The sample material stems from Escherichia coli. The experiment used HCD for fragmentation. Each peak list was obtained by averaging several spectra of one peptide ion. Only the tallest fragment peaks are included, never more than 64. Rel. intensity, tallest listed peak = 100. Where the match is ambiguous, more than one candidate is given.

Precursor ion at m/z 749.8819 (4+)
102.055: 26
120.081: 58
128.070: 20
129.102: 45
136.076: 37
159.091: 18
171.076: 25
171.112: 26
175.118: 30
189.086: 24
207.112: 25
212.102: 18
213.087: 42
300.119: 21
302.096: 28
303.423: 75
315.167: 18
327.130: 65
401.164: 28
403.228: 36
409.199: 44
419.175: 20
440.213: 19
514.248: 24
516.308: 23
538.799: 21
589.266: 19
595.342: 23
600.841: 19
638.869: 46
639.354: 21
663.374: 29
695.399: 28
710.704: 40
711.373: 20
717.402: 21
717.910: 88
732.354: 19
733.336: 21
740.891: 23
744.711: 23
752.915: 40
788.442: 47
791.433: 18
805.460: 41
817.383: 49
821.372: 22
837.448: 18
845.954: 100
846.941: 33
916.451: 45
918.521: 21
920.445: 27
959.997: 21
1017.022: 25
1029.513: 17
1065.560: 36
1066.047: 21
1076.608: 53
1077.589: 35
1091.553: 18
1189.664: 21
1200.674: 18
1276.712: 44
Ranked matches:
* STETLSFTPDNIN(deam)ADISLGTLSGKTKER 95%
* STETLSFTPDN(deam)INADISLGTLSGKTKER 5%
The peaks do not settle the modification site.
PTMs: deamidation on N13; Intensity explained: 54%; From protein: Protease 7 (ompT, P09169); Location: 21-48; Species: Escherichia coli; Order taken from the database: S1-T2, E3-T4, L5-T8, D10-I12, G19-T20, S22-E27
Interpreted peaks (best match):
102.055: 26 [Imm-E]
120.081: 58 [Imm-F]
128.070: 20 [?]
129.102: 45 [?]
136.076: 37 [?]
159.091: 18 [?]
171.076: 25 [b2-H2O]
171.112: 26 [LG internal]
175.118: 30 [y1]
189.086: 24 [b2]
207.112: 25 [?]
212.102: 18 [?]
213.087: 42 [PD internal]
300.119: 21 [b3-H2O]
302.096: 28 [N(deam)AD internal]
303.423: 75 [?]
315.167: 18 [?]
327.130: 65 [PDN internal]
401.164: 28 [b4-H2O]
403.228: 36 [y7^2+]
409.199: 44 [?]
419.175: 20 [b4]
440.213: 19 [PDNI internal]
514.248: 24 [b5-H2O]
516.308: 23 [?]
538.799: 21 [y10^2+]
589.266: 19 [?]
595.342: 23 [y11^2+]
600.841: 19 [?]
638.869: 46 [y12^2+]
639.354: 21 [?]
663.374: 29 [?]
695.399: 28 [y13^2+]
710.704: 40 [y20^3+]
711.373: 20 [?]
717.402: 21 [?]
717.910: 88 [?]
732.354: 19 [?]
733.336: 21 [?]
740.891: 23 [?]
744.711: 23 [?]
752.915: 40 [y14^2+]
788.442: 47 [y15^2+]
791.433: 18 [?]
805.460: 41 [y7]
817.383: 49 [?]
821.372: 22 [?]
837.448: 18 [y16-NH3^2+]
845.954: 100 [y16^2+]
846.941: 33 [?]
916.451: 45 [?]
918.521: 21 [y8]
920.445: 27 [?]
959.997: 21 [?]
1017.022: 25 [y19^2+]
1029.513: 17 [?]
1065.560: 36 [y20^2+]
1066.047: 21 [y20^2+ isotope]
1076.608: 53 [y10]
1077.589: 35 [?]
1091.553: 18 [?]
1189.664: 21 [y11]
1200.674: 18 [?]
1276.712: 44 [y12]